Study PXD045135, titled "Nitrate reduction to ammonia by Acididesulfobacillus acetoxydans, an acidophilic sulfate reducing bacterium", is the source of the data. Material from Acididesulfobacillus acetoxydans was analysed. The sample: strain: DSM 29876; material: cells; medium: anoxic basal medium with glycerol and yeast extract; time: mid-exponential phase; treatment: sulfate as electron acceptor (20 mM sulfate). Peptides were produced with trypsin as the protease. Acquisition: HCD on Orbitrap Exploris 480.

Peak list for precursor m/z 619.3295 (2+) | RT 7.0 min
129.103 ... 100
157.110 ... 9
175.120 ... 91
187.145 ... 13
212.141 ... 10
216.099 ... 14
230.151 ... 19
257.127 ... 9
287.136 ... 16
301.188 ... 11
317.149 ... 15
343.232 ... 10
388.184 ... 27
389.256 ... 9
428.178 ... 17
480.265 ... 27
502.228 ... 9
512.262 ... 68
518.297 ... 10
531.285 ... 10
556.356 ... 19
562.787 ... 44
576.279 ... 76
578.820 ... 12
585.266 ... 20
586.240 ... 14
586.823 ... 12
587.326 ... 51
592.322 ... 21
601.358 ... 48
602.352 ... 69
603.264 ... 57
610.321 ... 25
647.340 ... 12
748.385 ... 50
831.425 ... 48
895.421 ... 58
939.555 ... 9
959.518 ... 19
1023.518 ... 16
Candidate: LTKM(+15.99)TEELTR - 99%
Molecular formula: C51H92N14O19S; Precursor mass error: +4.9 ppm; Cleavages seen: 8 of 9; From protein: methylaspartate ammonia-lyase (DEACI_0128, A0A8S0WDS4); Observed mass: 1236.644 Da; Residues whose order the peaks leave open: L8-T9
Fragment matches: 175.120: y1 | 389.256: y3 | 518.297: y4 | 647.340: y5 | 748.385: y6 | 895.421: y7 | 1023.518: y8 | 512.262: y8(2+) | 562.787: y9(2+) | 343.232: b3 | 157.110: y1-18 | 831.425: y7-64 | 959.518: y8-64 | 480.265: y8-64(2+) | 187.145: a2 | 587.326: p-64(2+) | 610.321: p-18(2+)